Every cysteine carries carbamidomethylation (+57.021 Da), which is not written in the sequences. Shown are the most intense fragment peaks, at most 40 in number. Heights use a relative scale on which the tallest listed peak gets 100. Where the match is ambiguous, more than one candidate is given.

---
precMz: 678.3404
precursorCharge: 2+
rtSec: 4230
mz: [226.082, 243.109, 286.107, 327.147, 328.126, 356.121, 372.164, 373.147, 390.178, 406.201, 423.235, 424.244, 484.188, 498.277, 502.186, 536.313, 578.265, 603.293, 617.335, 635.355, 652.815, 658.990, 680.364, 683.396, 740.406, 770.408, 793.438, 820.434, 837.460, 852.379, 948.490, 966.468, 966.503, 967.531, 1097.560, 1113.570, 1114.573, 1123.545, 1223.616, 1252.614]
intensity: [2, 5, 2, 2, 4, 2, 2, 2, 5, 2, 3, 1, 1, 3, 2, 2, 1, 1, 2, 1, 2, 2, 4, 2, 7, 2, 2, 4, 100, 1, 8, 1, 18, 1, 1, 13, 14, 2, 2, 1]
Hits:
  NQFEPGFITFR (90%)
Modified residues: none | Elemental formula: C64H90N16O17 | Error: -0.5 ppm | Backbone bonds with an ion: 6 of 10 | Stretches of unproven order: N1-Q2, G6-F7, T9-R11
What each peak is:
- y3, 423.235
- y4, 536.313
- y6, 740.406
- y7, 837.460
- y8, 966.503
- y9, 1113.570
- b2, 243.109
- b3, 390.178
- y7-NH3, 820.434
- y8-H2O, 948.490
- y10-H2O, 1223.616
- b2-NH3, 226.082
- b3-H2O, 372.164
- b3-NH3, 373.147
- y9 isotope, 1114.573

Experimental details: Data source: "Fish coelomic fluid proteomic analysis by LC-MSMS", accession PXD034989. Digestion protease: trypsin. For these measurements the instrument was timsTOF Pro.